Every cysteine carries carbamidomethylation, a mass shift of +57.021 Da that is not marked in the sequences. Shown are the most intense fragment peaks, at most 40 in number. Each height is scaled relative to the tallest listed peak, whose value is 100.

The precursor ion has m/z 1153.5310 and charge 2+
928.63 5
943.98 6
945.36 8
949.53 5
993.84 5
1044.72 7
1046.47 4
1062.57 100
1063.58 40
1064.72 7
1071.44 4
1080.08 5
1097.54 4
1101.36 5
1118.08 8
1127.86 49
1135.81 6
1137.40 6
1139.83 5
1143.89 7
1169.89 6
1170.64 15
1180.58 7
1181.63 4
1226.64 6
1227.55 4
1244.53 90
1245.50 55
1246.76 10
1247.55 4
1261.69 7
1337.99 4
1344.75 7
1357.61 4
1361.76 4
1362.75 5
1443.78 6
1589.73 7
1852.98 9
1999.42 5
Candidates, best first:
1) VYQEATKEIPTTDIDFFCE - 90%
Mass error: +0.6 ppm
Explained intensity: 63%
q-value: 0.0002
From protein: Otoraplin (Otor, Q9JIE3)
Location: 110-128
Taxon: Mus musculus
Measured neutral mass: 2305.047 Da
Stretches of unproven order: V1-E8, P10-T11, D13-I14, D15-E19
Labelled peaks:
945.36 → y7+
949.53 → b8+
1044.72 → b9-H2O+
1046.47 → y8+
1062.57 → b9+
1063.58 → b9+ iso1
1226.64 → y10-H2O+
1227.55 → y10-H2O+ iso1
1244.53 → y10+
1245.50 → y10+ iso1
1344.75 → b12-NH3+
1357.61 → y11+
1361.76 → b12+
1589.73 → b14+

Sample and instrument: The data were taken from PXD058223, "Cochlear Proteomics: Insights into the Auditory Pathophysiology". Material from Mus musculus was analysed. Sample details: strain: BALB/c; material: cochlea. The protease here was trypsin. Mass spectrometer LTQ Orbitrap Velos, fragmentation CID. Expect fragment mass errors of up to 0.5 m/z.